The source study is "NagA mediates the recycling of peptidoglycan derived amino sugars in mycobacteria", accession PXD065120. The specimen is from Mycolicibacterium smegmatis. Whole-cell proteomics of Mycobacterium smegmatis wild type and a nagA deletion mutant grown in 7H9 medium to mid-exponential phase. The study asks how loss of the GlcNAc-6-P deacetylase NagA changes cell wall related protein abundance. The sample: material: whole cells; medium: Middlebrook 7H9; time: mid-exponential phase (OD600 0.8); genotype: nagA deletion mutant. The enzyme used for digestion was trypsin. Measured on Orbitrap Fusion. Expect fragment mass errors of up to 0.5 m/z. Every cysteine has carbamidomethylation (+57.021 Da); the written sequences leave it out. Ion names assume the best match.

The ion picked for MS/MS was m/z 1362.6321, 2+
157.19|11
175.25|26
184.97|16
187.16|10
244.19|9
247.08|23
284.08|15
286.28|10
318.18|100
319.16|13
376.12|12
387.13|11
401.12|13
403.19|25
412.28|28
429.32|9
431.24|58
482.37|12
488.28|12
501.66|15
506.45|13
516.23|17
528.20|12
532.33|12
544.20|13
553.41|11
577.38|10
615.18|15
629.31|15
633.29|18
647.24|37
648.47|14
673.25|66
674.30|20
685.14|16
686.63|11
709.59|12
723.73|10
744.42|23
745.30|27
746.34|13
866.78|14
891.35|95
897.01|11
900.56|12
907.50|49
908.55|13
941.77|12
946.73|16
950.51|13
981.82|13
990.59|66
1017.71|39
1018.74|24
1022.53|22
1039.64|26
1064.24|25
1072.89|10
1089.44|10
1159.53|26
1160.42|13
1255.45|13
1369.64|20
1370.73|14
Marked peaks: 157.19: y1-H2O+, 175.25: y1+, 247.08: b2+, 318.18: b3+, 403.19: a4+, 431.24: b4+, 532.33: b5+, 629.31: b6-H2O+, 647.24: b6+, 673.25: y6+, 674.30: y6+ isotope, 744.42: y7+, 746.34: b7+, 891.35: y16++, 907.50: y8+, 908.55: y8+ isotope, 941.77: y17++, 1022.53: y9+, 1039.64: y19++, 1159.53: y10+, 1160.42: y10+ isotope, 1369.64: y12+, 1370.73: y12+ isotope
Proposed peptide: MDAITDVPTPANEPIHDYAPGSQER, very high, 99%
Mods: none
Elemental formula: C116H178N32O42S
Calculated mass: 2723.2497 Da
Explained intensity: 52%
Backbone bonds with an ion: 15 of 24
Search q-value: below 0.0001
Species: Mycolicibacterium smegmatis
Measured neutral mass: 2723.250 Da
Residues whose order the peaks leave open: M1-D2, P10-E13, P14-I15, P20-E24